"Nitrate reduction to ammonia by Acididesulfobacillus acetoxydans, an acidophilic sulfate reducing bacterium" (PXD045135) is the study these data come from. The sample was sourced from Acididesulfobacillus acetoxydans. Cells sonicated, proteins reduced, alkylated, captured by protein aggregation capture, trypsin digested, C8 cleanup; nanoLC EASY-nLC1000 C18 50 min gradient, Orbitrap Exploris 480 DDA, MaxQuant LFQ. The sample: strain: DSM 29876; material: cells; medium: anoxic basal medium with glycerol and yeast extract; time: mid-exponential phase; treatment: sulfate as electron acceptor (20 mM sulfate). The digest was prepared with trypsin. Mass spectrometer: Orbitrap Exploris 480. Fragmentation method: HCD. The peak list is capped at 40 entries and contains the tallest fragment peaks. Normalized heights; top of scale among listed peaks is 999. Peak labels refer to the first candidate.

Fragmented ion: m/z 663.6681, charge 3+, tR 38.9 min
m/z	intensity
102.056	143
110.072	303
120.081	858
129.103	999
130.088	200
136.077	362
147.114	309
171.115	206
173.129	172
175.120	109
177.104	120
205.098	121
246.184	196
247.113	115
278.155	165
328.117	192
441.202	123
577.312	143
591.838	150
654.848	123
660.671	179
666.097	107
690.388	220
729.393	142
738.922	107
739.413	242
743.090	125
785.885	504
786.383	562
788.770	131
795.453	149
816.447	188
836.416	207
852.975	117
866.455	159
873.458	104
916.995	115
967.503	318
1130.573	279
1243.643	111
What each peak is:
147.114,y1 +K
278.155,y2 +M
866.455,y7
967.503,y8 +T
1130.573,y9 +Y
1243.643,y10 +I
785.885,y13++ +PDD
836.416,y14++ +T
171.115,b2 +IG
129.103,y1-H2O
130.088,y1-NH3
177.104,internal GF-CO
205.098,internal GF
328.117,internal PDD
441.202,internal PDDI
102.056,immonium E
120.081,immonium F
136.077,immonium Y
786.383,y13++ M+1
Sequence: IGFTPDDIYTSLEMKMK - 0.99